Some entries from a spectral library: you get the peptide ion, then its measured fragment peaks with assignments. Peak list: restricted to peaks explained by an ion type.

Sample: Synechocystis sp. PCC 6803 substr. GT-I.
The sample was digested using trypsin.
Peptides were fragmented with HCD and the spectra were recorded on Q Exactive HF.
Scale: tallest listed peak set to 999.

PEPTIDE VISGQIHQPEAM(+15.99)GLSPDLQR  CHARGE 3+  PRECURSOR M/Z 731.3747
173.1287 234 int IS-CO
175.1190 135 y_1+
185.1649 999 a_2+
201.1237 147 int IS
213.1601 342 b_2+
266.1248 117 int HQ
273.1180 77 int SGQ
314.6740 112 y_5++
416.2617 188 y_3+
628.3416 431 y_5+
715.3735 565 y_6+
797.8884 98 y_14++
828.4555 90 y_7+
863.4725 135 b_8+
885.4790 332 y_8+
958.4873 255 y_18-CH4SO++
981.4769 71 y_18-H2O++
981.9766 107 y_18-NH3++
990.4847 577 y_18++
1032.5209 84 y_9+
1103.5558 71 y_10+
1265.6469 209 y_12-CH4SO+
1329.6482 384 y_12+
1457.7045 72 y_13+
Chance of being right: 99%

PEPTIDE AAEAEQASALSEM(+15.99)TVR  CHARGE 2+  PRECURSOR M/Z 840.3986
143.0815 404 b_2+
173.1287 148 int LS-CO
175.1192 150 y_1+
201.0873 313 int AE
201.1238 121 int LS
258.1087 134 int EQ
272.1242 439 b_3+
329.1451 209 int AEQ
343.1615 277 b_4+
472.2041 164 b_5+
522.2699 111 y_4+
600.2603 159 b_6+
671.3004 151 b_7+
674.3444 164 y_6-CH4SO+
738.3455 551 y_6+
787.4305 159 y_7-CH4SO+
851.4289 358 y_7+
858.4650 173 y_8-CH4SO+
922.4673 426 y_8+
945.5023 401 y_9-CH4SO+
1009.4988 999 y_9+
1016.5369 354 y_10-CH4SO+
1080.5369 758 y_10+
1144.5972 200 y_11-CH4SO+
1191.5729 129 y_11-NH3+
1208.5928 530 y_11+
1337.6384 229 y_12+
1408.6720 139 y_13+
Chance of being right: 99%

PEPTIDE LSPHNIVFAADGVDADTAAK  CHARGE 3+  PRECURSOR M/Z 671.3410
187.0713 62 int AD
191.1177 92 int FA-CO
201.1235 60 b_2+
218.1500 88 y_2+
219.1128 163 int FA
244.0928 59 int ADG
258.1086 74 int AAD
289.1868 81 y_3+
349.1617 56 int PHN
390.2350 197 y_4+
405.1764 69 int FAAD
454.7530 80 b_8++
462.2455 90 int PHNI
490.2715 69 b_9++
505.2615 125 y_5+
549.2778 137 b_5+
561.3145 113 int PHNIV
576.2985 266 y_6+
662.3622 228 b_6+
691.3254 999 y_7+
743.4200 57 b_7-H2O+
761.4303 311 b_7+
790.3940 180 y_8+
847.4153 518 y_9+
908.4989 217 b_8+
962.4409 539 y_10+
979.5355 182 b_9+
1033.4788 270 y_11+
1050.5745 55 b_10+
1104.5150 119 y_12+
1222.6217 107 b_12+
1251.5857 67 y_13+
Chance of being right: 99%

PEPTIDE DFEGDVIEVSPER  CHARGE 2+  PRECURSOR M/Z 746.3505
120.0810 208 F immonium
175.1190 231 y_1+
235.1077 999 a_2+
263.1028 485 b_2+
277.1186 70 int FE
284.0877 103 int EGD-H2O
302.0979 156 int EGD
384.1883 65 y_3-NH3+
392.1451 143 b_3+
401.1681 57 int EGDV
401.2141 229 y_3+
449.1652 88 b_4+
488.2464 588 y_4+
546.1831 78 b_5-H2O+
564.1937 185 b_5+
587.3152 331 y_5+
645.2516 59 b_6-H2O+
663.2617 151 b_6+
716.3572 725 y_6+
829.4417 948 y_7+
928.5094 332 y_8+
1043.5378 161 y_9+
1100.5582 591 y_10+
1229.6013 201 y_11+
Chance of being right: 99%

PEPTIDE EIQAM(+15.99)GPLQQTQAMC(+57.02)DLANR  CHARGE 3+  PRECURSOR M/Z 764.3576
175.1192 142 y_1+
215.1393 333 a_2+
225.1234 141 b_2-H2O+
243.1338 310 b_2+
289.1617 151 y_2+
353.1816 405 b_3-H2O+
360.1990 278 y_3+
371.1922 195 b_3+
396.2234 150 int GPLQ
424.2192 236 b_4-H2O+
442.2300 142 b_4+
473.2834 281 y_4+
571.2544 179 b_5-H2O+
588.3098 270 y_5+
628.2776 120 b_6-H2O+
646.2863 141 b_6+
748.3397 745 y_6+
879.3810 725 y_7+
950.4178 999 y_8+
1016.4627 114 y_18-NH3++
1061.4542 163 y_9-NH3+
1078.4762 494 y_9+
1179.5262 421 y_10+
1307.5835 192 y_11+
Chance of being right: 99%